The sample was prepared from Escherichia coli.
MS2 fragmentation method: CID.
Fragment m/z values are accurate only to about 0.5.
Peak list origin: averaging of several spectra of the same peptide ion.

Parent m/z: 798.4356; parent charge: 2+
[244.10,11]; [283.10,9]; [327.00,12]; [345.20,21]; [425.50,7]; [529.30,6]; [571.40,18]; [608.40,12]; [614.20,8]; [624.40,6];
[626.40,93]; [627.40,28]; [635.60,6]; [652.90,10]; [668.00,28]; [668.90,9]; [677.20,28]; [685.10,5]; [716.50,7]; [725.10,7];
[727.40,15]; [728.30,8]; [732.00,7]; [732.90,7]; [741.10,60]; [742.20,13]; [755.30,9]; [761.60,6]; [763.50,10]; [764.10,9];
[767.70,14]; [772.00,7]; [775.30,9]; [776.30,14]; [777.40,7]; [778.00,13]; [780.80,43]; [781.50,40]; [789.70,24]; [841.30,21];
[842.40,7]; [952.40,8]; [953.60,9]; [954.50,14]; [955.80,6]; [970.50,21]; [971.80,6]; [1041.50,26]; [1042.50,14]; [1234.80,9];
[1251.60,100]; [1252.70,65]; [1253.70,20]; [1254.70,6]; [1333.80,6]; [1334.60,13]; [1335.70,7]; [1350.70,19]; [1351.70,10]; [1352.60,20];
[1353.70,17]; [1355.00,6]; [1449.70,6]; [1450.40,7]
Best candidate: DKTPLSLNTPPGEVK, 99%
Modified residues: none | Taxon: Escherichia coli
What each peak is: b2 244.10 | b3-H2O 327.00 | b3 345.20 | y5 529.30 | y6-H2O 608.40 | a6 614.20 | b6-H2O 624.40 | y6 626.40 | y6 13C 627.40 | y13-H2O++ 668.00 | y13++ 677.20 | y7 727.40 | y7 13C 728.30 | y14-H2O++ 732.00 | y14++ 741.10 | b7 755.30 | p-H2O++ 789.70 | y8 841.30 | y8 13C 842.40 | b9-H2O 952.40 | y9 954.50 | b9 970.50 | y10 1041.50 | y10 13C 1042.50 | y12 1251.60 | y12 13C 1252.70 | b13 1350.70 | b13 13C 1351.70 | y13 1352.60 | y13 13C 1353.70 | b14 1449.70